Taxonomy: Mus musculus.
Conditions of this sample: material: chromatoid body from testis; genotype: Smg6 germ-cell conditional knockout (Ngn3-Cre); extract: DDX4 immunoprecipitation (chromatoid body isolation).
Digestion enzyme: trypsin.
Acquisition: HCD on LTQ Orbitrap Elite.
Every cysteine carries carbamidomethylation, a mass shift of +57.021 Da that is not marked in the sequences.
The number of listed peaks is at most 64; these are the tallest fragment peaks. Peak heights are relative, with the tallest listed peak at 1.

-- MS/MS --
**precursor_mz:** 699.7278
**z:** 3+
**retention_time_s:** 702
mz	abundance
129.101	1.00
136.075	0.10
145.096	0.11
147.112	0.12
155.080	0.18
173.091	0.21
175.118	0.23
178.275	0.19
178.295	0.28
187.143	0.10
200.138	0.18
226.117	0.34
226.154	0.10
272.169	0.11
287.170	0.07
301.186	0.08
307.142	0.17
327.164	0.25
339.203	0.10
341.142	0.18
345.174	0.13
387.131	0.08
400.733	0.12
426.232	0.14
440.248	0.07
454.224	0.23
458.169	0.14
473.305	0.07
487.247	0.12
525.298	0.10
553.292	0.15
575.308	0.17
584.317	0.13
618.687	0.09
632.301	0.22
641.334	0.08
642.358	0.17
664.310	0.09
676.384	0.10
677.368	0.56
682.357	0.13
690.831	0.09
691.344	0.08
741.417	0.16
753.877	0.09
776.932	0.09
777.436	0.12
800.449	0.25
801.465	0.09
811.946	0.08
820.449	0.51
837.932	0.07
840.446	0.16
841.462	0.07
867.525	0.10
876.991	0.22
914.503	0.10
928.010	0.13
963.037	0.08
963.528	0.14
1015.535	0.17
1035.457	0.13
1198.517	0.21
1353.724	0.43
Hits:
1) ATATISAKPQITNPKAEVTR - 0.99
Theoretical neutral mass: 2096.1590 Da; Error: +1.2 ppm; Intensity explained: 51%; Bond coverage: 12 of 19; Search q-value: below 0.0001; Organism: Mus musculus; Order taken from the database: A1-T2, A3-T4, Q10-I11, P14-K15, A16-T19
Fragment matches: 145.096 a2 | 155.080 b2-H2O | 173.091 b2 | 175.118 y1 | 200.138 internal AK | 226.117 b3-H2O | 226.154 internal KP | 287.170 internal SAK | 327.164 b4-H2O | 345.174 b4 | 400.733 y7 2+ | 426.232 internal ITNP | 440.248 b5-H2O | 487.247 y4-NH3 | 525.298 internal PKAEV | 575.308 y5 | 642.358 y18 3+ | 677.368 y12 2+ | 741.417 y13 2+ | 776.932 y14 2+ | 777.436 y14 2+ iso1 | 800.449 y7 | 811.946 y15-NH3 2+ | 820.449 y15 2+ | 841.462 b9 | 876.991 y16 2+ | 914.503 y8 | 963.037 y18 2+ | 1015.535 y9 | 1353.724 y12